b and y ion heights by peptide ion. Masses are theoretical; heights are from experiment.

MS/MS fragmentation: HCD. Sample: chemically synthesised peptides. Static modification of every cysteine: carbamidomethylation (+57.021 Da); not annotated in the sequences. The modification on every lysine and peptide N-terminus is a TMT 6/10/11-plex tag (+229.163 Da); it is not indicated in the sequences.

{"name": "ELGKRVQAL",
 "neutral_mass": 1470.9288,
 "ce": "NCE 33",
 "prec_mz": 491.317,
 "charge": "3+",
 "mz": [132.102,203.139,359.213,443.792,472.297,500.827,521.842,557.369,571.377,586.367],
 "intensity": [719,579,619,679,519,619,140,999,340,60],
 "assignment": ["y1","y2","b1","b4(2+)","b2","y7(2+)","b5(2+)","y8(2+)","b6(2+)","y5"]}

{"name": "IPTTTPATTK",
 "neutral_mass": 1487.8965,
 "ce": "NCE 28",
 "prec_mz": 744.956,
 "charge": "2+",
 "mz": [343.254,373.734,376.276,440.307,477.323,541.355,573.832,578.371,642.402,743.450,746.461,847.509,948.556,1049.604,1146.657],
 "intensity": [999,10,40,10,40,10,150,30,40,80,230,40,20,10,709],
 "assignment": ["b1","y5(2+)","y1","b2","y2","b3","y9(2+)","y3","b4","b5","y5","y6","y7","y8","y9"]}

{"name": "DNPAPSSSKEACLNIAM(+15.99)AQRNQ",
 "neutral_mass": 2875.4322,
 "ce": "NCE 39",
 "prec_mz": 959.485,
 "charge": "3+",
 "mz": [147.076,261.119,345.197,417.220,459.240,545.279,556.293,616.316,627.330,671.872,724.383,736.393,763.352,771.912,811.415,834.389,851.927,898.447,908.469,965.491,1022.033,1057.551,1061.516,1125.562],
 "intensity": [70,60,999,100,909,90,380,180,549,70,20,170,20,90,50,20,140,30,80,310,60,40,20,30],
 "assignment": ["y1","y2","b1","y3","b2","y4","b3","y5","b4","b9(2+)","b5","b10(2+)","y6","b11(2+)","b6","y7","b12(2+)","b7","b13(2+)","b14(2+)","b15(2+)","b16(2+)","y9","y18(2+)"]}

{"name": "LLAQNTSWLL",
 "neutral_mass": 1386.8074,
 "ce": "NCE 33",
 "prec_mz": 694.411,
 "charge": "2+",
 "mz": [132.102,245.186,343.254,431.265,456.338,527.375,655.434,769.477,870.525,957.557,1143.636],
 "intensity": [40,424,71,20,161,262,444,272,363,999,272],
 "assignment": ["y1","y2","b1","y3","b2","b3","b4","b5","b6","b7","b8"]}

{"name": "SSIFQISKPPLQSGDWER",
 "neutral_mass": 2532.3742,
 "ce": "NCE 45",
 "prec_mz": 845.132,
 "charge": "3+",
 "mz": [175.119,304.162,317.202,404.234,490.241,517.318,592.788,605.268,662.289,664.387,675.413,749.321,792.445,877.380,905.529,990.464,992.561,1087.517,1184.569],
 "intensity": [889,100,440,949,999,839,20,40,80,589,120,130,739,80,180,70,80,180,430],
 "assignment": ["y1","y2","b1","b2","y3","b3","y10(2+)","y4","y5","b4","b8(2+)","y6","b5","y7","b6","y8","b7","y9","y10"]}

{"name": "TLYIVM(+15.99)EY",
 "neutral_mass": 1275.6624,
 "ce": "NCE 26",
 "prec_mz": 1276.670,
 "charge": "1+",
 "mz": [331.218,444.302,458.159,557.228,607.365,670.312,720.449,819.518,833.375,946.459,966.553,1095.596],
 "intensity": [80,220,30,20,559,10,939,999,10,20,290,400],
 "assignment": ["b1","b2","y3","y4","b3","y5","b4","b5","y6","y7","b6","b7"]}

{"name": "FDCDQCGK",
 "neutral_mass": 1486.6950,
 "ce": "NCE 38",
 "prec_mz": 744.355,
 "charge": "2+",
 "mz": [376.276,377.239,433.297,492.266,593.328,652.296,721.386,767.323,836.413,895.382,996.444,1055.412,1111.471,1112.434],
 "intensity": [250,310,330,999,360,90,519,849,160,150,470,110,260,170],
 "assignment": ["y1","b1","y2","b2","y3","b3","y4","b4","y5","b5","y6","b6","y7","b7"]}